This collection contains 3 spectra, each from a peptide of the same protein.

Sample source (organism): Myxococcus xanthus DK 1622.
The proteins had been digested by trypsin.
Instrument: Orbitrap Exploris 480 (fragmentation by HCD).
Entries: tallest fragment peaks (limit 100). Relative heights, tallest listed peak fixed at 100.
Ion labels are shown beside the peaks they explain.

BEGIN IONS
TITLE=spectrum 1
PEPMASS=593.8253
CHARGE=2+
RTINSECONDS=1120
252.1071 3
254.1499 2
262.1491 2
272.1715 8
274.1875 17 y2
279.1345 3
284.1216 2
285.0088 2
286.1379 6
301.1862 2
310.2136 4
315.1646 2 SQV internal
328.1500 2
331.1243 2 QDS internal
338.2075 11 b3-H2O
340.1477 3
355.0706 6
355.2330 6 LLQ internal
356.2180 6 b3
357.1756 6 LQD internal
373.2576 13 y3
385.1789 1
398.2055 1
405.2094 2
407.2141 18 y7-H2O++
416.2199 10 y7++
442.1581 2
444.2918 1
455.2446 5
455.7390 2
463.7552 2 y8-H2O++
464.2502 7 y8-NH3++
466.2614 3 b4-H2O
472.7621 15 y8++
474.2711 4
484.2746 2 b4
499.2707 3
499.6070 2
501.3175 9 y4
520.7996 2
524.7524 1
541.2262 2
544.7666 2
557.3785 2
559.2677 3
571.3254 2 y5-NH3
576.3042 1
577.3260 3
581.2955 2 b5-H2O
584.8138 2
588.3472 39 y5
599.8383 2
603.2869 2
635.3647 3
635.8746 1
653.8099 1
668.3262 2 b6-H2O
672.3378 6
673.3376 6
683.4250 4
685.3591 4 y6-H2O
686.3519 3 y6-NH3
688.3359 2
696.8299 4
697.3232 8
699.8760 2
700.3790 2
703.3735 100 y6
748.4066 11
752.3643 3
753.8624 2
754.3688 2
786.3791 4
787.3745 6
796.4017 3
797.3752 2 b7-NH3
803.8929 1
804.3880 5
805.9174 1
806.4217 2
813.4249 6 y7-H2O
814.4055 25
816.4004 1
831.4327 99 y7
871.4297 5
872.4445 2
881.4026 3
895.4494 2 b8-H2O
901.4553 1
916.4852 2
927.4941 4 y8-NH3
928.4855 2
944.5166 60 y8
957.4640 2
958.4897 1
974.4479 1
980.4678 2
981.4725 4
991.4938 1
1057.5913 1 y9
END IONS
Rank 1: ELLQDSQVVR - 99%

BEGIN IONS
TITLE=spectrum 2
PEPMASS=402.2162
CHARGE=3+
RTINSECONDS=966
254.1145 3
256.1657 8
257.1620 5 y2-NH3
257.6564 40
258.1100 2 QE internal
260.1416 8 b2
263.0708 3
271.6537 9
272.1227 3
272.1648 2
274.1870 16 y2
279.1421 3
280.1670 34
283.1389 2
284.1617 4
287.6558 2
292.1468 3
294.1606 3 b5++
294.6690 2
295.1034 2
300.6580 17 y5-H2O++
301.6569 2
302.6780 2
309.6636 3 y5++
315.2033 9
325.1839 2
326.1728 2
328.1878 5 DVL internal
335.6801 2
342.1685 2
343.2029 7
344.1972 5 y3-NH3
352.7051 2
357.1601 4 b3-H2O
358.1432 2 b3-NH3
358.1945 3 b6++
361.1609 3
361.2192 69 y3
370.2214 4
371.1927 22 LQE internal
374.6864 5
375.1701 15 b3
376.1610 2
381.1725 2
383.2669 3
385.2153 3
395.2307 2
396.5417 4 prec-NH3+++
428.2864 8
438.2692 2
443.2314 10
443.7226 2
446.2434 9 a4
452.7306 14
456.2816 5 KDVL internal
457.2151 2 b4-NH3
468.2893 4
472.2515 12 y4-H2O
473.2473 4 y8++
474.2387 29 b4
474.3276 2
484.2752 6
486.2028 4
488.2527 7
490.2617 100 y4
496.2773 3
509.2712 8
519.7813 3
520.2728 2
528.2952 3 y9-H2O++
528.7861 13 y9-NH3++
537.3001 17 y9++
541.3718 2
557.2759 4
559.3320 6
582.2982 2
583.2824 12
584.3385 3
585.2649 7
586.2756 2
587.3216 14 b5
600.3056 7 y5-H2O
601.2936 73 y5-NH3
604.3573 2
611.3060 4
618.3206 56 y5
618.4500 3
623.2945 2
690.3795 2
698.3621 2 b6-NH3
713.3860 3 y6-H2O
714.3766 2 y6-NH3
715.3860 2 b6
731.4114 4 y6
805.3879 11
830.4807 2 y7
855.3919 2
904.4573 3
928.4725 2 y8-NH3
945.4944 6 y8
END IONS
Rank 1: MKDVLQESVR - 99%

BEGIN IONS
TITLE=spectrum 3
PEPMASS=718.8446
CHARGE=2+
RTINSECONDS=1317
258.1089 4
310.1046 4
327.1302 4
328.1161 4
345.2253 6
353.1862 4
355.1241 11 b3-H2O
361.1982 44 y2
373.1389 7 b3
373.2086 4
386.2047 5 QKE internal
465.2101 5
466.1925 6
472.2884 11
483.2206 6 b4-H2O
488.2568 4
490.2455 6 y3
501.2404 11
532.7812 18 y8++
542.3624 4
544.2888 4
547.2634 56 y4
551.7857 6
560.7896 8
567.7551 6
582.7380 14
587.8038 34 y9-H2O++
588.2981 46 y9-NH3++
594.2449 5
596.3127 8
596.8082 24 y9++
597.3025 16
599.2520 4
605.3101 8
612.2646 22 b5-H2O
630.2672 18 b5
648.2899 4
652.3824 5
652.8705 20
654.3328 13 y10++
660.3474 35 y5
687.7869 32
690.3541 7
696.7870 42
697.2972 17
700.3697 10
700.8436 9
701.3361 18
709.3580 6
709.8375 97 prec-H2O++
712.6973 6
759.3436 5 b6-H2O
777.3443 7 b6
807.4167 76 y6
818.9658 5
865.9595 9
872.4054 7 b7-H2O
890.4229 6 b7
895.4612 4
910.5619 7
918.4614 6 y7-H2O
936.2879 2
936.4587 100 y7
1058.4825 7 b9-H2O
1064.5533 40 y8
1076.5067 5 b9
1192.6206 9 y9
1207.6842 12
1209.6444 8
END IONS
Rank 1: EDQKEFLGEWR - 99%

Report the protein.
Chaperone protein HtpG (htpG, Q1CZI7).

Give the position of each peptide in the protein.
EDQKEFLGEWR (187-197), ELLQDSQVVR (345-354), MKDVLQESVR (519-528).

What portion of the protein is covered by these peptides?
Out of 654 residues, 31; that is 5%.